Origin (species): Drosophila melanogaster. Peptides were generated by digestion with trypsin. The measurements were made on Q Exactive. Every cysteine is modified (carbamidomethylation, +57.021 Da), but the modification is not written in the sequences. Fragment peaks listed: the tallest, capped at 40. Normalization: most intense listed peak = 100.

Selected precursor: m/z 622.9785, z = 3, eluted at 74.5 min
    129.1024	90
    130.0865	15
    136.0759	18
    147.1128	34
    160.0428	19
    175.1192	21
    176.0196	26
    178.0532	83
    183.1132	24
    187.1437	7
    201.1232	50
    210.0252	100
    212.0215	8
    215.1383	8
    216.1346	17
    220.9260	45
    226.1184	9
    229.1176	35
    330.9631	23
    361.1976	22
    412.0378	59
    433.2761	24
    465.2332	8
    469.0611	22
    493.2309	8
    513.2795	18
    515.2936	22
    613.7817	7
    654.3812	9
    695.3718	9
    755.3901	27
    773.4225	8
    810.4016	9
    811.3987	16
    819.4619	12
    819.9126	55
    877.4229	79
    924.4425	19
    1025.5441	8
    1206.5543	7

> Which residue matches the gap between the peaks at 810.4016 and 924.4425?
The gap equals 114.0409 and corresponds to asparagine (N), which has a residue mass of 114.0429.

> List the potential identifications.
LDETNRTLNDFDASKK
Assignment confidence: 99%

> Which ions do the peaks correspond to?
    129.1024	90 y1-H2O
    130.0865	15 y1-NH3
    136.0759	18 unassigned
    147.1128	34 y1
    160.0428	19 unassigned
    175.1192	21 unassigned
    176.0196	26 unassigned
    178.0532	83 unassigned
    183.1132	24 unassigned
    187.1437	7 unassigned
    201.1232	50 a2
    210.0252	100 unassigned
    212.0215	8 unassigned
    215.1383	8 unassigned
    216.1346	17 unassigned
    220.9260	45 unassigned
    226.1184	9 unassigned
    229.1176	35 b2
    330.9631	23 unassigned
    361.1976	22 unassigned
    412.0378	59 unassigned
    433.2761	24 y4
    465.2332	8 unassigned
    469.0611	22 unassigned
    493.2309	8 unassigned
    513.2795	18 unassigned
    515.2936	22 unassigned
    613.7817	7 unassigned
    654.3812	9 unassigned
    695.3718	9 y6
    755.3901	27 y13^2
    773.4225	8 unassigned
    810.4016	9 y7
    811.3987	16 y14-NH3^2
    819.4619	12 unassigned
    819.9126	55 y14^2
    877.4229	79 y15^2
    924.4425	19 y8
    1025.5441	8 unassigned
    1206.5543	7 unassigned